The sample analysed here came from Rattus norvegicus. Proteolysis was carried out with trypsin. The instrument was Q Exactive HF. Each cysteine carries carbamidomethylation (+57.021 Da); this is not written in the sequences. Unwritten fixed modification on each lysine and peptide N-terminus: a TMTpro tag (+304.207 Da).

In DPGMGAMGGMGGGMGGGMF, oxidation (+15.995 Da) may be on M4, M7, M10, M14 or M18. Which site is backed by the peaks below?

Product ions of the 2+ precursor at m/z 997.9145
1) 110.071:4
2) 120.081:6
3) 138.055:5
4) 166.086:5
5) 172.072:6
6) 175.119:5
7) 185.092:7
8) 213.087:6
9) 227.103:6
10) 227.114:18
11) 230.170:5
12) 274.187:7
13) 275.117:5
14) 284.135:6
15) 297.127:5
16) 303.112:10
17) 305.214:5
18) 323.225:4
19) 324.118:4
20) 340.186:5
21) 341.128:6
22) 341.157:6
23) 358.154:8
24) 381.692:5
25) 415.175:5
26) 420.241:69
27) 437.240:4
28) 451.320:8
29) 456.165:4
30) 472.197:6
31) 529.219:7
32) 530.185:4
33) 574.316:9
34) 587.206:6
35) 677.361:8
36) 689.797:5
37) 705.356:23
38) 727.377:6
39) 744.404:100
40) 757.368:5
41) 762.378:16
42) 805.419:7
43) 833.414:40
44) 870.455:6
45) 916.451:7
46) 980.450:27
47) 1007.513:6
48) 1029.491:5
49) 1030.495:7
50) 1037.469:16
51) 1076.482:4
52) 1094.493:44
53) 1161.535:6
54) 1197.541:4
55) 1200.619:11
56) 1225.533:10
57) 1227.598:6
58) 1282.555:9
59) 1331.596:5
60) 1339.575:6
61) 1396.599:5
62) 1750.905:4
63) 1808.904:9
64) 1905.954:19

Result: site M7, DPGMGAM(ox)GGMGGGMGGGMF. A fit to b4 at 705.356, b5 at 762.378 and b6 at 833.414 is obtained with M7 and not with M4. Placement on M7 fits b7 at 980.450, b8 at 1037.469 and b9 at 1094.493; placement on M10 does not. Ion(s) b7 at 980.450, b8 at 1037.469 and b9 at 1094.493: match for M7, no match for M14.

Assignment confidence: 99%
What each peak is:
mz,ion
120.08,F immonium
166.09,y1
172.07,GGG internal
297.13,y2
303.11,GGMG internal
305.21,intact tag
420.24,b1
574.32,b3
677.36,a4
705.36,b4
762.38,b5
805.42,a6
833.41,b6
916.45,b7-CH4SO
980.45,b7
1030.50,b9-CH4SO
1037.47,b8
1076.48,b9-H2O
1094.49,b9
1161.54,b10-CH4SO
1197.54,a10
1225.53,b10
1282.56,b11
1339.58,b12
1396.60,b13